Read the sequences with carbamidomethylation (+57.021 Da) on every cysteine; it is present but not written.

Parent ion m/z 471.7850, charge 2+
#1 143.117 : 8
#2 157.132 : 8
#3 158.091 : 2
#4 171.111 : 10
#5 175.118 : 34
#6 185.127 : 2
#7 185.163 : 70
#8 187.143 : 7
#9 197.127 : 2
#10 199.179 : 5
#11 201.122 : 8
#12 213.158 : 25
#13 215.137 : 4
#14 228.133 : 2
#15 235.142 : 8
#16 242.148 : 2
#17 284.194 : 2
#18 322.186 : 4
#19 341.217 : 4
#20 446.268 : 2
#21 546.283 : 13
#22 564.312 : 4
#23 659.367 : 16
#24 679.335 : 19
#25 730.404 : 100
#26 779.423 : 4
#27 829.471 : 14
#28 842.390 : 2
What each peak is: y1 +R = 175.118, y4 +Q[+0.9840]LE = 546.283, y5 +I = 659.367, y6 +A = 730.404, y7 +V = 829.471, b2 +IV = 213.158, b3 +A = 284.194, y1-NH3 = 158.091, a2 = 185.163, int VA-CO = 143.117, int AI-CO = 157.132, int VA = 171.111, int AI = 185.127
Suggested sequence: IVAIQ[+0.9840]LER, 0.95
Monoisotopic mass: 941.5546 Da; Share of listed intensity explained: 80%; Bonds covered: 5 of 7; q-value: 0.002; Observed mass: 941.555 Da

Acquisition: Ancient dental calculus from individuals of the western Eurasian steppe, from the Eneolithic to the Late Bronze Age, was analysed by shotgun palaeoproteomics. The aim was to detect dietary milk proteins and their animal source, and to test whether dairying began at the start of the Early Bronze Age. Each run is one individual's calculus extract. Sample conditions: organism: Homo sapiens; material: dental calculus (ancient). Digestion enzyme: trypsin. Note that the instrument was Q Exactive HF.